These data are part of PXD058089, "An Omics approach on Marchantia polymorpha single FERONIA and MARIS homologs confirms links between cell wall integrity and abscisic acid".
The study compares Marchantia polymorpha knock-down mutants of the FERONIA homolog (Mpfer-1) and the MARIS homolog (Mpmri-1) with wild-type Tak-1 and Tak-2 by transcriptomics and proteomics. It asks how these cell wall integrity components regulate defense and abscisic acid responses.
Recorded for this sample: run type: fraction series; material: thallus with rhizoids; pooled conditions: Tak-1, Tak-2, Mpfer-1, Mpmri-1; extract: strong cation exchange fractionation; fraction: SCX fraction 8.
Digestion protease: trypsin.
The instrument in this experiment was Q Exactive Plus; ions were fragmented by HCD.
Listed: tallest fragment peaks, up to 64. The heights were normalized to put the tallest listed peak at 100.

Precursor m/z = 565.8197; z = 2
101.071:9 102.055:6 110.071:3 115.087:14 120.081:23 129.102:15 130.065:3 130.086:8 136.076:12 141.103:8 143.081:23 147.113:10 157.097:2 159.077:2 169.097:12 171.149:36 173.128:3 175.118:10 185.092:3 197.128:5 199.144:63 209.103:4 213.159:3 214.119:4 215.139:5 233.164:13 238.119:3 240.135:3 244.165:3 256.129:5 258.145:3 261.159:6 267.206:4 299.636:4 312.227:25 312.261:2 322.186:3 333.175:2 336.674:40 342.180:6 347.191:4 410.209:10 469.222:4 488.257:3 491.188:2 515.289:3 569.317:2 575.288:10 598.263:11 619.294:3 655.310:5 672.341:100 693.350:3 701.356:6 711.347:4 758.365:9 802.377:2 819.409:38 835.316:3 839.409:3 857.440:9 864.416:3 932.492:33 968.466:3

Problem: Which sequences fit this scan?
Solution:
#1 VVIFPSANQR: very high, 99%

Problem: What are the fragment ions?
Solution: [(175.118, "y1"), (488.257, "y4"), (575.288, "y5"), (672.341, "y6"), (336.674, "y6 2+"), (819.409, "y7"), (410.209, "y7 2+"), (932.492, "y8"), (199.144, "b2"), (312.227, "b3"), (655.310, "y6-NH3"), (802.377, "y7-NH3"), (171.149, "a2"), (157.097, "int PS-CO"), (159.077, "int SA"), (185.092, "int PS"), (213.159, "int VI"), (233.164, "int IF-CO"), (238.119, "int PSA-H2O"), (256.129, "int PSA"), (261.159, "int IF"), (101.071, "imm. Q"), (120.081, "imm. F")]

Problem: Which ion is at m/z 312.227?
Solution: m/z: 312.227 | Ion: b3 | Description: the first 3 residues (VVI), charge 1+